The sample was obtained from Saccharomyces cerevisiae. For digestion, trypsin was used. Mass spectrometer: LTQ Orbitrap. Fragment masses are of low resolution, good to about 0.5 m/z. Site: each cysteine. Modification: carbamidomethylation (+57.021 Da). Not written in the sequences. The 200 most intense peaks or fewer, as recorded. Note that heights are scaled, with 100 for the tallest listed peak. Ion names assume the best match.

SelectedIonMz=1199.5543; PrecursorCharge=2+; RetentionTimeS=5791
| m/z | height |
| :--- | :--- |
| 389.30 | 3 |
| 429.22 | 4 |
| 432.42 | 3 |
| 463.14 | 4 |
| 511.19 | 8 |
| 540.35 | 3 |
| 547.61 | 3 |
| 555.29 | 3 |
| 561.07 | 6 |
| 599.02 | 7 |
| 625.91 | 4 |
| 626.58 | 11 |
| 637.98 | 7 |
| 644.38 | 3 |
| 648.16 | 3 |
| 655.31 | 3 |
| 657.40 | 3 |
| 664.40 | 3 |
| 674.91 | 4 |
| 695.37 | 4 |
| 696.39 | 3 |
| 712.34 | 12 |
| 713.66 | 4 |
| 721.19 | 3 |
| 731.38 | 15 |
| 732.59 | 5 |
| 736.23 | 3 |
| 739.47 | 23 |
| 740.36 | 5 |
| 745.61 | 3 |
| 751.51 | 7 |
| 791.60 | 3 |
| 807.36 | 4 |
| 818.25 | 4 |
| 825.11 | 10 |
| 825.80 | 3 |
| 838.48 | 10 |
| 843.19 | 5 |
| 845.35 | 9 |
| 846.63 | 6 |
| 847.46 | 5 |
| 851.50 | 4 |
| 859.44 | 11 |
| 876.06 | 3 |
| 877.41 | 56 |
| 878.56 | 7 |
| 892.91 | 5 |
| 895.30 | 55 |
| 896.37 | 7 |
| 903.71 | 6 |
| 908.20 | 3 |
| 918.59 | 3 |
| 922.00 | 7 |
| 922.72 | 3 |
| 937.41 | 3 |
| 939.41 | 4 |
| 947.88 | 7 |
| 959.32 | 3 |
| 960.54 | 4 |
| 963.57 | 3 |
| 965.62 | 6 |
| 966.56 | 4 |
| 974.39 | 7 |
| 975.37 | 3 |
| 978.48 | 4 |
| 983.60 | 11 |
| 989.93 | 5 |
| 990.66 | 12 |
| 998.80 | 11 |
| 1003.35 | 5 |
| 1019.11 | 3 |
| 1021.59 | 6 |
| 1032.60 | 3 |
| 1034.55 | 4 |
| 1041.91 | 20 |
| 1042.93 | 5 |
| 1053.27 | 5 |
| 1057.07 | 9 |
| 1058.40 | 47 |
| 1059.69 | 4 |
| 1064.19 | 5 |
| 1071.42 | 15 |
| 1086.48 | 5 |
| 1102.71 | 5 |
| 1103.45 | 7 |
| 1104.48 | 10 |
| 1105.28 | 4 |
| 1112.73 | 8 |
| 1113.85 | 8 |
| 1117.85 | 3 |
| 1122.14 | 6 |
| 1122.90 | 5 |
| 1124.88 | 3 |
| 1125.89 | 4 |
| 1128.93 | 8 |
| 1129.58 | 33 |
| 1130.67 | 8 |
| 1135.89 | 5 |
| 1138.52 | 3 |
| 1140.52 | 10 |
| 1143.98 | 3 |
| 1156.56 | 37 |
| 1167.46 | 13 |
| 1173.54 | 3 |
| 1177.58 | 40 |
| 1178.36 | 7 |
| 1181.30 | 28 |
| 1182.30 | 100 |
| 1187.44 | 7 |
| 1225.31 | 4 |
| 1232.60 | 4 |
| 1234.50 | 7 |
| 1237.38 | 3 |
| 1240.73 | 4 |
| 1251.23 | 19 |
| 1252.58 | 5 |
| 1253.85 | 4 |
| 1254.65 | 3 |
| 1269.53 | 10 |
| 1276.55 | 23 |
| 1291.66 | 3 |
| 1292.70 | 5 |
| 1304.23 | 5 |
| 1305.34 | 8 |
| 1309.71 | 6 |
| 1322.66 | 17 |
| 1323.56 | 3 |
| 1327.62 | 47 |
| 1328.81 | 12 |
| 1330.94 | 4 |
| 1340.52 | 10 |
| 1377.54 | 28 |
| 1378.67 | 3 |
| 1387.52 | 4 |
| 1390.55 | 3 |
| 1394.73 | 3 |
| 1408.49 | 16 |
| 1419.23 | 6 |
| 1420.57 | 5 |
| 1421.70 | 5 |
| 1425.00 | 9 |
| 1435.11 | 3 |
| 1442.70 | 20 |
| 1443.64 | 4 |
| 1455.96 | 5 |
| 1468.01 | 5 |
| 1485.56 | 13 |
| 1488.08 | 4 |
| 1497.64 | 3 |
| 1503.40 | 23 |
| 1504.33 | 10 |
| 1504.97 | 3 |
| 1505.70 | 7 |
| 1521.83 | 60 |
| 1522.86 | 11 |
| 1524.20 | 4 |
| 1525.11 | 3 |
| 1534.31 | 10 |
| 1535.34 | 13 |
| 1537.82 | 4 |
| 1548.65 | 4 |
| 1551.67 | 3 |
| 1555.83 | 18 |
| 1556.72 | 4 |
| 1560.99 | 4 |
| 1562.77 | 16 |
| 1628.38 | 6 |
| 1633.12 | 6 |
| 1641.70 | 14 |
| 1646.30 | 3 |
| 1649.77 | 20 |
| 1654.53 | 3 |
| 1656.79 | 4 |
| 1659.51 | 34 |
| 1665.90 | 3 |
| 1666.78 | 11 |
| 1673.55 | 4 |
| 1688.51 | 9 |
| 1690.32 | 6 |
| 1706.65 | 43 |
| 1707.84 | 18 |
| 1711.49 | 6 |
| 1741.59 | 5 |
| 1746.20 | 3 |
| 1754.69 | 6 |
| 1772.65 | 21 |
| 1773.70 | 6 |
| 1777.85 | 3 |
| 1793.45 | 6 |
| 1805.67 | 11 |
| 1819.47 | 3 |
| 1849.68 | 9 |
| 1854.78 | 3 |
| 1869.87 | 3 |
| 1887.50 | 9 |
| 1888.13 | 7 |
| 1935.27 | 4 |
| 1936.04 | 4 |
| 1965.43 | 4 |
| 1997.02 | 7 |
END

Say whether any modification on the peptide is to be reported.
Negative.

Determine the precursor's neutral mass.
By the relation M = (m/z − 1.00728) × 2, M is 2397.094 Da.

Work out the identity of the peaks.
511.19: y4 | 739.47: y6 | 838.48: y7 | 895.30: y8 | 1058.40: y9 | 1129.58: y10 | 1276.55: y11 | 1377.54: y12 | 1505.70: y13 | 1562.77: y14 | 1649.77: y15 | 1706.65: y16 | 1805.67: y17 | 983.60: y18++ | 1057.07: y19++ | 1269.53: b12 | 1340.52: b13 | 1503.40: b14 | 1659.51: b16 | 1772.65: b17 | 1887.50: b18 | 877.41: y8-H2O | 731.38: b7-H2O | 818.25: b8-H2O | 1003.35: b10-H2O | 1485.56: b14-H2O | 1641.70: b16-H2O | 1754.69: b17-H2O | 1104.48: b11-H2O or y20-H2O++ | 740.36: y6 isotope | 878.56: y8-H2O isotope | 896.37: y8 isotope | 1130.67: y10 isotope | 1378.67: y12 isotope | 1504.33: b14 isotope | 1707.84: y16 isotope | 1773.70: b17 isotope

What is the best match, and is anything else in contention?
- GDIFCVGSGQTFAYGVLDSNYK (prob. 99%)